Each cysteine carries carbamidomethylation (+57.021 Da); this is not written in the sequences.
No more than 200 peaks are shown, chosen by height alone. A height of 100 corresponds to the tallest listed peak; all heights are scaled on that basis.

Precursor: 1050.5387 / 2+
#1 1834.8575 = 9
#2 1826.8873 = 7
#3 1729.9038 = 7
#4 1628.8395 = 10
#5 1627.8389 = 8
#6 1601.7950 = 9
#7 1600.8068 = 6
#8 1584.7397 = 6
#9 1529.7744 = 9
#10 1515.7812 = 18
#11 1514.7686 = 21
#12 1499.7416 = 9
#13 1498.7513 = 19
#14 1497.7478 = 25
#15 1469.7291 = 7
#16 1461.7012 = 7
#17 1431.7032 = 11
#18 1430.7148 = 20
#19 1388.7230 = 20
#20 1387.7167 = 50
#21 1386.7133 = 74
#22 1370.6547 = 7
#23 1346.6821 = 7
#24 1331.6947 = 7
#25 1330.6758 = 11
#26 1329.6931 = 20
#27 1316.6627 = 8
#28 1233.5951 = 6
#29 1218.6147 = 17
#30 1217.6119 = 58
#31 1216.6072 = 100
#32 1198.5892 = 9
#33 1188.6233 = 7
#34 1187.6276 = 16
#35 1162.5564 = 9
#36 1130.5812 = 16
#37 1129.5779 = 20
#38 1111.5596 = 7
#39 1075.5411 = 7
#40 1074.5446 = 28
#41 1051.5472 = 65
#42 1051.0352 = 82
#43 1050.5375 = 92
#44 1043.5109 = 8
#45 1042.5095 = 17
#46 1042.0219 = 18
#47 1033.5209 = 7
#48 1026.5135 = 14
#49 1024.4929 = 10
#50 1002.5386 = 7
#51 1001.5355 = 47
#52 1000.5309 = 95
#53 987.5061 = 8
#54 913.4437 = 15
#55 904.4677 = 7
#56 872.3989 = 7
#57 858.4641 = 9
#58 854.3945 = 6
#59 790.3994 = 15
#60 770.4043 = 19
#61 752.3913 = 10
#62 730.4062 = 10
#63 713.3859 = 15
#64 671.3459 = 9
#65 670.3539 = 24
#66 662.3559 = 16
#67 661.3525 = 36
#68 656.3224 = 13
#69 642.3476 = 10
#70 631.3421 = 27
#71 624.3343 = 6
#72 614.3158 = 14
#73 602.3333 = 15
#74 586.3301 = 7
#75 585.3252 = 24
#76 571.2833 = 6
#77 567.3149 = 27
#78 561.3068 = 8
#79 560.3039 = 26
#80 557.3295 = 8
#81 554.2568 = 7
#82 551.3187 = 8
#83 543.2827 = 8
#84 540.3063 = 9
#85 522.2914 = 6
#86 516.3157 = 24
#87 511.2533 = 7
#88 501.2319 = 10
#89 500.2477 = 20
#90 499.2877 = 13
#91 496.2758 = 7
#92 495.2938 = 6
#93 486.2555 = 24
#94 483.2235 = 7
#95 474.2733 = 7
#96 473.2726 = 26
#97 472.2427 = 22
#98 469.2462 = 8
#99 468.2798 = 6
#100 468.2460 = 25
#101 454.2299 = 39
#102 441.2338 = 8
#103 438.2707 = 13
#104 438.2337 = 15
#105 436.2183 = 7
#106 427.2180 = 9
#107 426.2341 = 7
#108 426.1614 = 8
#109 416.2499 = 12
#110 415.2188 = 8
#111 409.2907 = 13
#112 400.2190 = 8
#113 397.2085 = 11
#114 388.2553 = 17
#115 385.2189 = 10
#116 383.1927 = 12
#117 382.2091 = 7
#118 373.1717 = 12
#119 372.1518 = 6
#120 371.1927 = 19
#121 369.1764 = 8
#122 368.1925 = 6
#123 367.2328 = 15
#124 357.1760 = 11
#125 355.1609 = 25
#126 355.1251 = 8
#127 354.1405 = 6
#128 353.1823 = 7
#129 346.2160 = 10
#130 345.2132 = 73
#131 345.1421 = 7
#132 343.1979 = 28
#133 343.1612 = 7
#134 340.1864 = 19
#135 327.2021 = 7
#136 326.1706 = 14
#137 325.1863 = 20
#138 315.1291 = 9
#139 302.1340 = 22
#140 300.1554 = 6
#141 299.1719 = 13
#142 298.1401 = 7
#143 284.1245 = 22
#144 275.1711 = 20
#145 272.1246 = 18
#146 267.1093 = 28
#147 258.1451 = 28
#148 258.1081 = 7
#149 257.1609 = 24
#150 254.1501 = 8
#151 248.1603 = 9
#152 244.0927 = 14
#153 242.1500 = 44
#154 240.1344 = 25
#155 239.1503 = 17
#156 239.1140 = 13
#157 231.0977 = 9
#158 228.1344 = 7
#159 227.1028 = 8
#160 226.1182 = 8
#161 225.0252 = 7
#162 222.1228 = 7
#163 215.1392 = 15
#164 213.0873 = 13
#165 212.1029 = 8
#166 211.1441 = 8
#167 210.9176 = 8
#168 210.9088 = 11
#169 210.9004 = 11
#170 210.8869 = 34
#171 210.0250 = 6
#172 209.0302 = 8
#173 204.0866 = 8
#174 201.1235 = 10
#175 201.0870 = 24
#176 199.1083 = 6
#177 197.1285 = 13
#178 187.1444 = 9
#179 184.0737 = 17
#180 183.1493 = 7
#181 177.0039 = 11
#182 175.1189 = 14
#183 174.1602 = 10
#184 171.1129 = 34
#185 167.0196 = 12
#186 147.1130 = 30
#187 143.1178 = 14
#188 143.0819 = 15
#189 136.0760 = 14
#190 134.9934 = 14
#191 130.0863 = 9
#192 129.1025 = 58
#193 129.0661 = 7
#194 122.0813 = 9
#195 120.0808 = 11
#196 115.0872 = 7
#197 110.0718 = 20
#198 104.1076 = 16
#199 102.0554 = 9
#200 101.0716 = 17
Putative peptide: KQQDAVNELSEQVDQLQK
Posterior probability: 99%
PTMs: none
Chemical formula: C87H146N26O34
Explained intensity: 26%
Bonds covered: 16 of 17
Neutral mass: 2099.063 Da
Stretches of unproven order: K1-Q2
Explained peaks:
101.0716  Imm-Q
102.0554  Imm-E
129.1025  y1-H2O
130.0863  y1-NH3
147.1130  y1
239.1503  b2-H2O
240.1344  b2-NH3
257.1609  b2
258.1451  y2-NH3
275.1711  y2
315.1291  internal QDA
343.1612  internal VNE
345.1421  internal SEQ
357.1760  internal NEL
368.1925  b3-NH3
372.1518  internal QQD
385.2189  b3
388.2553  y3
483.2235  b4-NH3
499.2877  y4-NH3
500.2477  b4
516.3157  y4
554.2568  b5-NH3
571.2833  b5
614.3158  y5-NH3
631.3421  y5
670.3539  b6
713.3859  y6-NH3
730.4062  y6
858.4641  y7
913.4437  b8
987.5061  y8
1026.5135  b9
1042.0219  precursor-NH3++
1050.5375  precursor++
1051.0352  precursor++ 13C
1074.5446  y9
1075.5411  y9 13C
1187.6276  y10
1188.6233  y10 13C
1316.6627  y11
1370.6547  b12
1430.7148  y12
1469.7291  b13
1529.7744  y13
1584.7397  b14
1600.8068  y14
1826.8873  y16-NH3
Probable co-eluting peptide: VAAETLQGISEPLETSGAPTK [z=2] - b2 171.1129, b3 242.1500, y2 248.1603, y3 345.2132, b4 371.1927, y4 416.2499, b5 472.2427, y5 473.2726, y6 560.3039, b6 585.3252, y7 661.3525, b8 770.4043, y8 790.3994, y10 1000.5309, y11 1129.5779, y12 1216.6072, y13 1329.6931, y14 1386.7133, y15 1514.7686

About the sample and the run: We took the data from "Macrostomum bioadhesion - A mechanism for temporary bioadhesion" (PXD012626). Sample species: Macrostomum lignano. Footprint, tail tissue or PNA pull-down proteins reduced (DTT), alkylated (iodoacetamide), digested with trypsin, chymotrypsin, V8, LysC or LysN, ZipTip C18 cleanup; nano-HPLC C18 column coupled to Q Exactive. Sample details: strain: DV1. Protein digestion was performed with trypsin. MS instrument: Q Exactive | fragmentation: HCD.